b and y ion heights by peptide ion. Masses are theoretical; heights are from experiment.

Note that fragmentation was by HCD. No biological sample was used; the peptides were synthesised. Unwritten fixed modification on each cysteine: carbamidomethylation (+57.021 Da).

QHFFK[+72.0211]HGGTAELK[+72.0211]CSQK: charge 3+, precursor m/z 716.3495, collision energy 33
1) 147.113;1000 <y1>
2) 181.605;414 <y3^2+>
3) 362.203;294 <y3>
4) 1250.604;195 <y11>
5) 1425.691;148 <b12>
6) 1193.583;140 <y10>

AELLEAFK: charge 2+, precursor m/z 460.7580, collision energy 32
1) 720.429;1000 <y6>
2) 201.087;983 <b2>
3) 607.345;544 <y5>
4) 494.261;324 <y4>
5) 147.113;290 <y1>
6) 365.218;254 <y3>
7) 294.181;244 <y2>
8) 314.171;238 <b3>
9) 849.472;169 <y7>
10) 360.718;76 <y6^2+>
11) 427.255;63 <b4>
12) 304.176;60 <y5^2+>
13) 425.239;15 <y7^2+>
14) 627.335;8 <b6>

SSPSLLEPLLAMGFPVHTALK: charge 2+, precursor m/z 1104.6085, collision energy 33
1) 1494.850;1000 <y14>
2) 765.462;442 <y7>
3) 1171.629;321 <y11>
4) 969.552;238 <y9>
5) 1623.893;212 <y15>
6) 1100.592;194 <y10>
7) 569.341;177 <y5>
8) 1284.713;158 <y12>
9) 1736.977;93 <y16>
10) 912.530;86 <y8>
11) 472.240;82 <b5>
12) 585.324;63 <b6>
13) 714.367;60 <b7>
14) 432.282;57 <y4>
15) 1397.797;56 <y13>
16) 359.156;54 <b4>
17) 272.124;42 <b3>
18) 331.234;37 <y3>
19) 147.113;33 <y1>
20) 747.929;31 <y14^2+>
21) 260.197;20 <y2>
22) 586.318;19 <y11^2+>
23) 175.071;13 <b2>
24) 699.402;13 <y13^2+>
25) 1850.061;12 <y17>
26) 924.504;10 <b9>

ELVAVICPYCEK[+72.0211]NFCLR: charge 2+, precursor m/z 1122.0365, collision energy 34
1) 175.119;1000 <y1>
2) 413.239;234 <b4>
3) 1534.728;182 <b12>
4) 243.134;143 <b2>
5) 342.202;131 <b3>
6) 512.308;72 <b5>
7) 288.203;68 <y2>

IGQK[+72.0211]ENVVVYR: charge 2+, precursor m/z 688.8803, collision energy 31
1) 878.473;1000 <y7>
2) 1078.589;998 <y8>
3) 175.119;814 <y1>
4) 338.182;576 <y2>
5) 749.430;504 <y6>
6) 536.319;471 <y4>
7) 437.251;470 <y3>
8) 375.219;374 <y6^2+>
9) 1263.669;333 <y10>
10) 299.171;281 <b3>
11) 499.287;218 <b4>
12) 171.113;168 <b2>
13) 628.330;156 <b5>
14) 635.388;133 <y5>
15) 539.798;97 <y8^2+>
16) 632.338;87 <y10^2+>
17) 603.828;67 <y9^2+>
18) 742.373;64 <b6>
19) 841.441;35 <b7>
20) 1206.648;27 <y9>
21) 1039.578;3 <b9>

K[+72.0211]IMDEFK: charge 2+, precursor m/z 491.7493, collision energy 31
1) 669.291;1000 <y5>
2) 294.181;350 <y2>
3) 782.375;323 <y6>
4) 147.113;245 <y1>
5) 538.251;202 <y4>
6) 314.207;181 <b2>
7) 423.224;107 <y3>
8) 689.317;48 <b5>
9) 560.275;37 <b4>
10) 445.248;36 <b3>
11) 345.162;7 <b5^2+>
12) 836.386;3 <b6>
13) 280.641;2 <b4^2+>